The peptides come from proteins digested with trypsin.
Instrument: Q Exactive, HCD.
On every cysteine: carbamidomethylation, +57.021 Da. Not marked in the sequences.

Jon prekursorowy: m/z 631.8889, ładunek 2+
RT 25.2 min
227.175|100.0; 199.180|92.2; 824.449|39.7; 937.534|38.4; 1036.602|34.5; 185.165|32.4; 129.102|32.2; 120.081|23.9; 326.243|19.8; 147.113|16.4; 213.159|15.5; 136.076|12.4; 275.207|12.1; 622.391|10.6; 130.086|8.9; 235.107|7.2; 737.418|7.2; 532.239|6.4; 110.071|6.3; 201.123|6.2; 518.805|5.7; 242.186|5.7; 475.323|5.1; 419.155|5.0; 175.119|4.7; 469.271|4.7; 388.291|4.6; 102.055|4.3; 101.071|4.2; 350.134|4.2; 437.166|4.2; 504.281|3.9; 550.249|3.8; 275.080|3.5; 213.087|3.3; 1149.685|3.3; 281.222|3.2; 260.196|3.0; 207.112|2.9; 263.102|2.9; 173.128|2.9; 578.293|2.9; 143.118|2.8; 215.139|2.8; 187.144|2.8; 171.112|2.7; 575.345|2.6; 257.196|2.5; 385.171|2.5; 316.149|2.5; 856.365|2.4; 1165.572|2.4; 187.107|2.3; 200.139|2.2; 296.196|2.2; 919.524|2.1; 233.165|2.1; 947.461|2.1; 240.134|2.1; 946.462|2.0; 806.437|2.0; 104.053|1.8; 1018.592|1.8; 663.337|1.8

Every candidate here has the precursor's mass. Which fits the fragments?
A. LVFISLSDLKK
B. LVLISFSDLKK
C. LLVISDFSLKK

It's C: LLVISDFSLKK. Counting the matched b and y ions gives 6 for A, 11 for B and 15 for C.

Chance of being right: 99%
Annotated peaks:
| m/z | ion |
|---|---|
| 120.081 | immonium F |
| 129.102 | y1-H2O |
| 130.086 | y1-NH3 |
| 147.113 | y1 |
| 173.128 | int(IS-CO) |
| 185.165 | int(LV-CO) |
| 199.180 | a2 |
| 201.123 | int(IS) |
| 207.112 | int(FS-CO) |
| 213.159 | int(LV) |
| 227.175 | b2 |
| 235.107 | int(FS) |
| 242.186 | int(LK) |
| 257.196 | y2-H2O |
| 263.102 | int(DF) |
| 275.207 | y2 |
| 316.149 | int(ISD) |
| 326.243 | b3 |
| 350.134 | int(SDF) |
| 388.291 | y3 |
| 437.166 | int(SDFS) |
| 469.271 | y8^2+ |
| 475.323 | y4 |
| 518.805 | y9^2+ |
| 575.345 | y10^2+ |
| 622.391 | y5 |
| 737.418 | y6 |
| 806.437 | y7-H2O |
| 824.449 | y7 |
| 919.524 | y8-H2O |
| 937.534 | y8 |
| 1018.592 | y9-H2O |
| 1036.602 | y9 |
| 1149.685 | y10 |